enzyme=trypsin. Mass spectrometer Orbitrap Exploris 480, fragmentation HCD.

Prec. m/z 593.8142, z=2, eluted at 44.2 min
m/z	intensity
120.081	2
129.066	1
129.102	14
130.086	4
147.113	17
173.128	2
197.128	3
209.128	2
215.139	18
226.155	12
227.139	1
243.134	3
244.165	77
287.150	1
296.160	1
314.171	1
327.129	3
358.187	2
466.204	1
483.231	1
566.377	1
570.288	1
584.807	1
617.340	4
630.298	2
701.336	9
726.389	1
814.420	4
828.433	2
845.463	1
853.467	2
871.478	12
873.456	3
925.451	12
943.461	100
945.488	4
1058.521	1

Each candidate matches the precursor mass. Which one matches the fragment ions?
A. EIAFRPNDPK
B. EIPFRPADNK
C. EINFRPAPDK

A

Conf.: high
Ion assignments: immonium F at 120.081, y1-H2O at 129.102, y1-NH3 at 130.086, y1 at 147.113, a2 at 215.139, y2-H2O at 226.155, y2-NH3 at 227.139, b2 at 243.134, y2 at 244.165, b3-H2O at 296.160, b3 at 314.171, internal PND at 327.129, internal RPND at 483.231, y5 at 570.288, p-H2O++ at 584.807, b5 at 617.340, y6 at 726.389, b7 at 828.433, y7 at 873.456, b8-H2O at 925.451, b8 at 943.461